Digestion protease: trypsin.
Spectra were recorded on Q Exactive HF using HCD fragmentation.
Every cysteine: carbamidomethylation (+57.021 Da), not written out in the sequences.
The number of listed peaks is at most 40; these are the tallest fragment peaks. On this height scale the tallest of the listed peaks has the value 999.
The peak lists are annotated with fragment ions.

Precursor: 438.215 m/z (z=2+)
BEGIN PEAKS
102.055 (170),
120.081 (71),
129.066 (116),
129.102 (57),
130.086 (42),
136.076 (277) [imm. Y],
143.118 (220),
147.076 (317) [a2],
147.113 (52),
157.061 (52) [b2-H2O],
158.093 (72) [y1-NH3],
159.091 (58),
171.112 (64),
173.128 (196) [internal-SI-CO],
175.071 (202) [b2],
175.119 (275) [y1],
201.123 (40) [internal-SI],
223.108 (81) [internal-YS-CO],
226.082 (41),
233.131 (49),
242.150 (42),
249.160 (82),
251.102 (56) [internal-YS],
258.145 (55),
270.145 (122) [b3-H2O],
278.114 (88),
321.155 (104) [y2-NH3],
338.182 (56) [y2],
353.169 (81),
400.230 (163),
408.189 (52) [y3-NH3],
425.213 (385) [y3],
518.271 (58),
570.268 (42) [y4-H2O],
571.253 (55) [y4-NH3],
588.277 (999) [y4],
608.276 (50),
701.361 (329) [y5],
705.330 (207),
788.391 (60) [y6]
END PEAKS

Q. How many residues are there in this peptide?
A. Peptide length = 7 residues.

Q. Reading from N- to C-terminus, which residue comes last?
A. The residue is arginine (R).

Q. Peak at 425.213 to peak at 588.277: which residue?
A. Subtraction gives 163.064, which matches the residue mass of tyrosine (Y) (163.063).

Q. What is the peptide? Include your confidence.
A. SSIYSYR 0.99

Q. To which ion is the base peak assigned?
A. At m/z 588.277: y4, corresponding to the last 4 residues (YSYR), charge 1+.

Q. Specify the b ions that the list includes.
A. b2.

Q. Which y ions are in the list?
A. y1, y2, y3, y4, y5 and y6.

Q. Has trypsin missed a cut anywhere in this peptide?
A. No.